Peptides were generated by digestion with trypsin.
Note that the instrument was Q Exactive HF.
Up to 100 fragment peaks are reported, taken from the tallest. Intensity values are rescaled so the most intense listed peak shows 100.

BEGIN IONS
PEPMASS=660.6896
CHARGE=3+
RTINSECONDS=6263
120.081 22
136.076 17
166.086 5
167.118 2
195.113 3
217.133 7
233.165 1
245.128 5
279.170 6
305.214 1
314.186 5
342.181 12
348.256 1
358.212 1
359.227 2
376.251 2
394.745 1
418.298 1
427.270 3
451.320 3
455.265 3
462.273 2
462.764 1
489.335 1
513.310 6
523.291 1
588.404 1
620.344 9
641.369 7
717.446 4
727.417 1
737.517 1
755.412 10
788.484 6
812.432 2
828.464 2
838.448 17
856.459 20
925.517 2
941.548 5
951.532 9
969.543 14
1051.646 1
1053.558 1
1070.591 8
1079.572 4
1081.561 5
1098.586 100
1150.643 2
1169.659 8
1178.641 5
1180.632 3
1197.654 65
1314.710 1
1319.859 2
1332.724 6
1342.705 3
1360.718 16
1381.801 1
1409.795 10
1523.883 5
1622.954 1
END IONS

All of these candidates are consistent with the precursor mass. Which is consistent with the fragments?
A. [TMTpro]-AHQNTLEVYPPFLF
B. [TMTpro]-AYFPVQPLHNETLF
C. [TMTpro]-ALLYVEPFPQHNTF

Chosen: A ([TMTpro]-AHQNTLEVYPPFLF). How many b and y ions does each candidate match? 13 for A, 3 for B and 3 for C.

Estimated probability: 99%
Explained peaks: 120.081: imm(F) | 136.076: imm(Y) | 166.086: y1+ | 167.118: int(PP-CO) | 195.113: int(PP) | 217.133: int(PF-CO) | 245.128: int(PF) | 279.170: y2+ | 305.214: intact tag | 342.181: int(PPF) | 348.256: a1+ | 358.212: int(PFL) | 376.251: b1+ | 455.265: int(PPFL) | 513.310: b2+ | 523.291: y4+ | 620.344: y5+ | 641.369: b3+ | 727.417: a4+ | 755.412: b4+ | 828.464: a5+ | 838.448: b5-H2O+ | 856.459: b5+ | 941.548: a6+ | 951.532: b6-H2O+ | 969.543: b6+ | 1070.591: a7+ | 1081.561: b7-NH3+ | 1098.586: b7+ | 1169.659: a8+ | 1180.632: b8-NH3+ | 1197.654: b8+ | 1332.724: a9+ | 1342.705: b9-H2O+ | 1360.718: b9+